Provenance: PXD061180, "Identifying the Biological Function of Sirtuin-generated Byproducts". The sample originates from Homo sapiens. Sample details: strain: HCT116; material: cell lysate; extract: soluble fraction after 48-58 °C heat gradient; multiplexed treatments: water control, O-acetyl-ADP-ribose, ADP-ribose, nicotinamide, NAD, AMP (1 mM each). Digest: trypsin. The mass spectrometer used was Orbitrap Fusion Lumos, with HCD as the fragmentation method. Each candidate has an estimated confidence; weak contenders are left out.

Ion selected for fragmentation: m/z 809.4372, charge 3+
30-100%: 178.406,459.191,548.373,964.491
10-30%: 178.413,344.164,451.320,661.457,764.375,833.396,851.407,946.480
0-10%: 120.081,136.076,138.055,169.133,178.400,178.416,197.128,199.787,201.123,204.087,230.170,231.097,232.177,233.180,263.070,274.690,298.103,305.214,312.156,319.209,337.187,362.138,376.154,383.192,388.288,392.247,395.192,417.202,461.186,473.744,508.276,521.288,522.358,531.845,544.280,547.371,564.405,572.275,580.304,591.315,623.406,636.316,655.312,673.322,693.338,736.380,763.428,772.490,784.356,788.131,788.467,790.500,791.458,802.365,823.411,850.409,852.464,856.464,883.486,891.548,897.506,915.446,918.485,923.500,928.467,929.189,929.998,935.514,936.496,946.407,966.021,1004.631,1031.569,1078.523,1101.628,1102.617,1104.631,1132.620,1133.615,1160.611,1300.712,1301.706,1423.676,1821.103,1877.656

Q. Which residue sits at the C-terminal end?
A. K, lysine.

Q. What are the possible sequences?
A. [+304.2071]-SEDGASLPVM[+15.9949]DLTELPK[+304.2071]
Match confidence: high, 99%
Alternative assignments: -

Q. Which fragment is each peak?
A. y1+ at 451.320 | y2+ at 548.373 | y2++ at 274.690 | y3+ at 661.457 | y4+ at 790.500 | y5+ at 891.548 | y6+ at 1004.631 | b1+ at 392.247 | b2+ at 521.288 | b3+ at 636.316 | b4+ at 693.338 | b5+ at 764.375 | b6+ at 851.407 | b7+ at 964.491 | b9+ at 1160.611 | y4-H2O+ at 772.490 | b6-H2O+ at 833.396 | b7-H2O+ at 946.480 | a5+ at 736.380 | a6+ at 823.411 | a7+ at 936.496 | a9+ at 1132.620 | internal PV-CO at 169.133 | internal PV at 197.128 | internal SL at 201.123 | internal TE at 231.097 | internal M[+15.9949]D at 263.070 | internal PVM[+15.9949] at 344.164 | internal VM[+15.9949]D at 362.138 | internal M[+15.9949]DL at 376.154 | internal PVM[+15.9949]D at 459.191 | internal PVM[+15.9949]DL at 572.275 | internal PVM[+15.9949]DLT at 673.322 | whole tag at 305.214 | a9+ isotope at 1133.615